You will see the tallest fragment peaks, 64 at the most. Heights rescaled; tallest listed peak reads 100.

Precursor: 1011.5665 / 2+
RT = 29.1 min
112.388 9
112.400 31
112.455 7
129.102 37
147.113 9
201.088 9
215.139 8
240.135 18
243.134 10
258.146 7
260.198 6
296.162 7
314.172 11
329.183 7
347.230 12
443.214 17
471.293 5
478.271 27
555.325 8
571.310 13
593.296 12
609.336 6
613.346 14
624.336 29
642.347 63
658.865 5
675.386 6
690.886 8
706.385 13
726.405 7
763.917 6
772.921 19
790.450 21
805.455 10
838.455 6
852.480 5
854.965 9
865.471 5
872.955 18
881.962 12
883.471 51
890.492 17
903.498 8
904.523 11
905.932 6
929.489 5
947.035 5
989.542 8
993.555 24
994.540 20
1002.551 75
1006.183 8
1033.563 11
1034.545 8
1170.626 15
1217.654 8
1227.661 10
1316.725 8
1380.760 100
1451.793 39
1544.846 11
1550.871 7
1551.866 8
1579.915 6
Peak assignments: 129.10 = y1-H2O; 147.11 = y1; 201.09 = AE internal; 215.14 = a2; 240.14 = EK-H2O internal; 243.13 = b2; 258.15 = EK internal; 260.20 = y2; 296.16 = b3-H2O; 314.17 = b3; 329.18 = AEK internal; 347.23 = y3; 443.21 = b4; 478.27 = y4; 571.31 = b5; 593.30 = y5; 609.34 = b11^2; 624.34 = b6-H2O; 642.35 = b6; 658.87 = b12^2; 675.39 = PLHEVV internal; 690.89 = y12^2; 706.39 = y6; 726.41 = y13^2; 763.92 = b14-H2O^2; 772.92 = b14^2; 790.45 = y14^2; 805.46 = y7; 838.46 = b15^2; 852.48 = b8; 854.97 = y15^2; 872.96 = b16-H2O^2; 881.96 = b16^2; 890.49 = y16^2; 904.52 = y8; 929.49 = b17-H2O^2; 947.04 = y17^2; 989.54 = b9; 1002.55 = prec-H2O^2; 1033.56 = y9; 1170.63 = y10; 1217.65 = b11; 1316.73 = b12; 1380.76 = y12; 1451.79 = y13; 1544.85 = b14; 1579.92 = y14
Proposed peptides:
1. ELAEKAPLHEVVLDMSIK (very likely)
Modifications: none
Molecular formula: C90H152N22O28S
Monoisotopic mass: 2021.0867 Da
Precursor error: +15.7 ppm
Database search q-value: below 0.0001
Species: Methanococcus maripaludis
Order taken from the database: P7-L8

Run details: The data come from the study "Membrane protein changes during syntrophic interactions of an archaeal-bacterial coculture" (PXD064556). The study's record names Nitratidesulfovibrio vulgaris str. Hildenborough and Methanococcus maripaludis S2. Recorded for this sample: treatment: monoculture; material: whole cells; medium: CCMA medium, anaerobic, 37 °C; time: stationary phase. The proteins had been digested by trypsin. Acquisition: HCD on Orbitrap Exploris 480.